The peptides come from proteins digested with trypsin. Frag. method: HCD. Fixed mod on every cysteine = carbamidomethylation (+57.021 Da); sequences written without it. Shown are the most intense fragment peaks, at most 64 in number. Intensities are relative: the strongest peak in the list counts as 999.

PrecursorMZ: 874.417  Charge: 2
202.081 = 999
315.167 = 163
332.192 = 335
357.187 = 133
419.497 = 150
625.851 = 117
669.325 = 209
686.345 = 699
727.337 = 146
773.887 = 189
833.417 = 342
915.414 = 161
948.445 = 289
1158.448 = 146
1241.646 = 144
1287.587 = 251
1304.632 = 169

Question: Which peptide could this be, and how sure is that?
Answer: SNIENNKDFPEQGQK (prob. 0.99)

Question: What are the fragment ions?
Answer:
* 202.081 = b2
* 686.345 = y6
* 833.417 = y7
* 332.192 = y3
* 948.445 = y8
* 1287.587 = y11-NH3
* 669.325 = y6-NH3
* 773.887 = y13 2+
* 1304.632 = y11
* 315.167 = b3
* 915.414 = b8
* 357.187 = internal NNK

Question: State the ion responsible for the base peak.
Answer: Peak m/z 202.081 -> b2: the first 2 residues (SN), charge 1+.

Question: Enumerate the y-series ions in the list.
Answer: y3, y6, y7, y8, y11 and y13.

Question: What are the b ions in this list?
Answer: b2, b3 and b8.